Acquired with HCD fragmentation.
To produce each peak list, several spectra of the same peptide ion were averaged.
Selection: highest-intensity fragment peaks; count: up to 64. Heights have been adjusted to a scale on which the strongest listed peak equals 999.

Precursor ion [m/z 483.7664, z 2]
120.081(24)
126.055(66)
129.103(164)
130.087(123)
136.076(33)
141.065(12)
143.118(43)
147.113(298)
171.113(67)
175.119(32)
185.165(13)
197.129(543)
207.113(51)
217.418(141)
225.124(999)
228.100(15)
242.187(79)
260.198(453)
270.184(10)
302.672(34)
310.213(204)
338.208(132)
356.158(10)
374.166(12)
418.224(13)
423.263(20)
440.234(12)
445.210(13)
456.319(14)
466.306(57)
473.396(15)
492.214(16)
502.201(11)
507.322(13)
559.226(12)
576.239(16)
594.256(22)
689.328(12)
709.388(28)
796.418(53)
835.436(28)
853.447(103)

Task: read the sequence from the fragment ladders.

The precursor is at m/z 483.7664, its charge is 2+, and its neutral mass is 965.518 Da.

y series, read from the C-terminus, beginning at water plus a proton (19.018):
y1 147.113: +128.095 = K
y2 260.198: +113.085 = L/I
y3 423.263: +163.065 = Y
y? 709.388: +286.125 = a gap, left open
y? 796.418: +87.030 = S
y? 853.447: +57.029 = G
Going from the last y ion to the whole peptide (MH+): 113.08 = L/I

The steps fix LGS{286.125}YLK, where a mass stands for residues that they leave open. L = Leu or Ile.

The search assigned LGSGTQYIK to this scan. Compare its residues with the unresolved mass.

286.125 = GTQ (calculated 286.128)
Total: 965.518 Da calculated, 965.518 Da from the precursor.

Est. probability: 99%
Marked peaks:
147.11,y1
260.20,y2
423.26,y3
709.39,y6
796.42,y7
853.45,y8
171.11,b2
129.10,y1-H2O
130.09,y1-NH3
242.19,y2-H2O
835.44,y8-H2O
418.22,y8-H2O 2+
689.33,b7-H2O
143.12,a2
374.17,SGTQ internal
136.08,immonium Y